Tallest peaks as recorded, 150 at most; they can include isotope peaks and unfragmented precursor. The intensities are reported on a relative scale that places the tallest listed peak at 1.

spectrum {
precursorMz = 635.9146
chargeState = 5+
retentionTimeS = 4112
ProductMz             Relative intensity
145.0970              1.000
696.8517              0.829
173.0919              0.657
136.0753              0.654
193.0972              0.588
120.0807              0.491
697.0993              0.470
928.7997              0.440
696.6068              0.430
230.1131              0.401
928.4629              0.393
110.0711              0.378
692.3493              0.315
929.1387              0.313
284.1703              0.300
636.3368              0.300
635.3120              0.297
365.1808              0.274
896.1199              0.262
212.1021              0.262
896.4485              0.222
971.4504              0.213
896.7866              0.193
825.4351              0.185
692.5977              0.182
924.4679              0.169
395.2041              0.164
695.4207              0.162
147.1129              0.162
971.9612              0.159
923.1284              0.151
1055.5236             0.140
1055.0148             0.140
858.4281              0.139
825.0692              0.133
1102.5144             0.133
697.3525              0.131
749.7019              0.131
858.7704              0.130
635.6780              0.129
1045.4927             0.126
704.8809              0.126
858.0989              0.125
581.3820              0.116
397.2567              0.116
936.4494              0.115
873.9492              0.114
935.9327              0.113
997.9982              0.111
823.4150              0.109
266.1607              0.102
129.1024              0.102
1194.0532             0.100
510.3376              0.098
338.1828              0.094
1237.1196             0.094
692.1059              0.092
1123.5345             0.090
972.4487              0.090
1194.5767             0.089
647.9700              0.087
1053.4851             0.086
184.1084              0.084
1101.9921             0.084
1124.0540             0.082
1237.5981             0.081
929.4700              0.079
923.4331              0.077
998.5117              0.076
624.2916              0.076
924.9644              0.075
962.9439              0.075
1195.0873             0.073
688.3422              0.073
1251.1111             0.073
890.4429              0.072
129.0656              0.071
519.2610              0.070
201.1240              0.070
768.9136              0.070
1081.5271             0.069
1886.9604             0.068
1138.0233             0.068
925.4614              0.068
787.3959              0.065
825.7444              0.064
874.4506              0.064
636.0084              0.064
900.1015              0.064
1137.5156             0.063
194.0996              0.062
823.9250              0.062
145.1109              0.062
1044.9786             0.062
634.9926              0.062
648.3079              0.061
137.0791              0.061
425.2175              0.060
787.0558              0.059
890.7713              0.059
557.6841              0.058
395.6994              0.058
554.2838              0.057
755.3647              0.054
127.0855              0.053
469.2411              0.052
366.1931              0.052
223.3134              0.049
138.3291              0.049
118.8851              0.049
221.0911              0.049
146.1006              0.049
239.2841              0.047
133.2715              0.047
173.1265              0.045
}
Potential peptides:
1) TAGYPNVNIHNFTTSWRDGMAFNALIHK, probability 0.99
Chemical formula: C143H211N41O40S | Calculated mass: 3174.5458 Da | Mass error: -2.9 ppm | Cleavages seen: 19 of 27 | Order taken from the database: T1-A2, S15-F22
Fragment ions: 147.1129 [y1], 284.1703 [y2], 397.2567 [y3], 510.3376 [y4], 581.3820 [y5], 695.4207 [y6], 823.4150 [y14++], 873.9492 [y15++], 924.4679 [y16++], 997.9982 [y17++], 1055.0148 [y18++], 1123.5345 [y19++], 787.0558 [y20+++], 1237.1196 [y21++], 825.0692 [y21+++], 858.0989 [y22+++], 896.1199 [y23+++], 928.4629 [y24+++], 173.0919 [b2], 230.1131 [b3], 129.1024 [y1-H2O], 266.1607 [y2-H2O], 212.1021 [b3-H2O], 145.0970 [a2], 129.0656 [internal-AG], 193.0972 [internal-GY-CO], 221.0911 [internal-GY], 110.0711 [Imm-H], 120.0807 [Imm-F], 136.0753 [Imm-Y], 137.0791 [Imm-Y 13C], 146.1006 [a2 13C], 194.0996 [internal-GY-CO 13C], 787.3959 [y20+++ 13C], 858.4281 [y22+++ 13C], 858.7704 [y22+++ 13C2], 874.4506 [y15++ 13C], 896.4485 [y23+++ 13C], 896.7866 [y23+++ 13C2], 924.9644 [y16++ 13C], 925.4614 [y16++ 13C2], 928.7997 [y24+++ 13C], 929.1387 [y24+++ 13C2], 929.4700 [y24+++ 13C3], 1055.5236 [y18++ 13C]

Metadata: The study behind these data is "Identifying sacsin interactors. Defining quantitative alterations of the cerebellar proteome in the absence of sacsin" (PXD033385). The study's record names Homo sapiens and Mus musculus. Cleavage enzyme: trypsin. Fragmented using HCD.